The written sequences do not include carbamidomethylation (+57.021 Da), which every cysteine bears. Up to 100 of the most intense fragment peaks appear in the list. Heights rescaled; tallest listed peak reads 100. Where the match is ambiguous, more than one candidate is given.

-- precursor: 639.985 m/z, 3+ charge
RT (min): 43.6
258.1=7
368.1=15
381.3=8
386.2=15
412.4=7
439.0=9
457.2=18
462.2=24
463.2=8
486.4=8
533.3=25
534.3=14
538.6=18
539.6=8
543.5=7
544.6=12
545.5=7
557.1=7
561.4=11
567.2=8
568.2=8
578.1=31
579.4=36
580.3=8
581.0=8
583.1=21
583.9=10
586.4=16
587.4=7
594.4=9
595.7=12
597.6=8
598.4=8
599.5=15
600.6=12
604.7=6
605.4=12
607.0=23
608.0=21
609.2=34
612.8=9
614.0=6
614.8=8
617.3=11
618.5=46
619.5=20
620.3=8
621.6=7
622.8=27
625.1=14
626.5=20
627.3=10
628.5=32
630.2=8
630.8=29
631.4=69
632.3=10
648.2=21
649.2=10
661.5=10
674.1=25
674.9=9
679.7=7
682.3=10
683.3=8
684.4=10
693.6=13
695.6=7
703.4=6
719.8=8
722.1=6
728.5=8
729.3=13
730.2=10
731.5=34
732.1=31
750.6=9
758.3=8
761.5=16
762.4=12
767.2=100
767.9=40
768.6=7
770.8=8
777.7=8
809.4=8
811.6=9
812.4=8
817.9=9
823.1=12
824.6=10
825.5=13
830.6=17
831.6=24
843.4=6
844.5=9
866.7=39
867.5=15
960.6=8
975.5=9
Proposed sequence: ADAQADASLKADLDASEAR, 99%
Modified residues: none | Calculated monoisotopic mass: 1916.9076 Da | Bonds covered: 11 of 18 | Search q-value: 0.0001 | Neutral mass: 1916.933 Da | Residues the ladder does not order: A1-D2, A7-L9, A11-D12, S16-R19
Matched peaks:
y15++ 767.2
y17++ 866.7
b12++ 579.4
y14++ 731.5
y17+++ 578.1
y13++ 674.1
y5 533.3
y4 462.2
y6 648.2
b5 457.2
y10++ 538.6
y7 761.5
b4 386.2
b14++ 693.6
y6 isotope 649.2
y4 isotope 463.2
b10++ 486.4
b3 258.1
b9 843.4

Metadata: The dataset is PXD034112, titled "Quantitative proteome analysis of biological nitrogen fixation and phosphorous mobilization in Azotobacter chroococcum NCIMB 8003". Recorded for this sample: organism: Azotobacter chroococcum; strain: NCIMB 8003; material: cells. Proteins were proteolysed with trypsin. Note that the data were acquired on Orbitrap Fusion with CID fragmentation. The fragment scans are low resolution (about ±0.5 m/z).